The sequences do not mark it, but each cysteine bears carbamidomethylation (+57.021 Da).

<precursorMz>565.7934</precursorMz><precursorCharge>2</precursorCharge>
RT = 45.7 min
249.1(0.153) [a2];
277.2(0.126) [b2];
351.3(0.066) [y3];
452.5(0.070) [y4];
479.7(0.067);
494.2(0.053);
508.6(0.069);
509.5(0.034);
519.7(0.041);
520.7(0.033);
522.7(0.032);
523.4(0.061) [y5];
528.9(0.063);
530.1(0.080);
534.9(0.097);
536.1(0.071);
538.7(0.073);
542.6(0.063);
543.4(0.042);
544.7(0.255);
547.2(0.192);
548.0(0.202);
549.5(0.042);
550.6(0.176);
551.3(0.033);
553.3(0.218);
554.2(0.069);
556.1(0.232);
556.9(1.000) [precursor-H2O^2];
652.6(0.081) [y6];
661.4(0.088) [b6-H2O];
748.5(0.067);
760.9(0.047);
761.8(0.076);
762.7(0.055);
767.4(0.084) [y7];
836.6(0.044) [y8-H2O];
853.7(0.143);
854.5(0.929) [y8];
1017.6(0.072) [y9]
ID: IYSDEATGLR[+6.0201]
Est. probability: 99%
Calculated mass: 1129.5711 Da | Precursor error: +1.0 ppm | Bond coverage: 7 of 9 | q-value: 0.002 | Protein match: Protein transport protein SBH1 (SBH1, P52870) | Protein positions: 42-51 | Precursor neutral mass: 1129.572 Da | Order not shown by the fragments: G8-R10

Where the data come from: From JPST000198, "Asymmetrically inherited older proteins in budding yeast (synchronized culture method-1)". Material from Saccharomyces cerevisiae was analysed. The sample: material: mother cells; treatment: alpha-factor synchronization; time: one cell cycle after G1 release; fraction: fraction 3. The peptides come from proteins digested with trypsin. Data were collected on LTQ Orbitrap. MS2 resolution: low (0.5 m/z tolerance).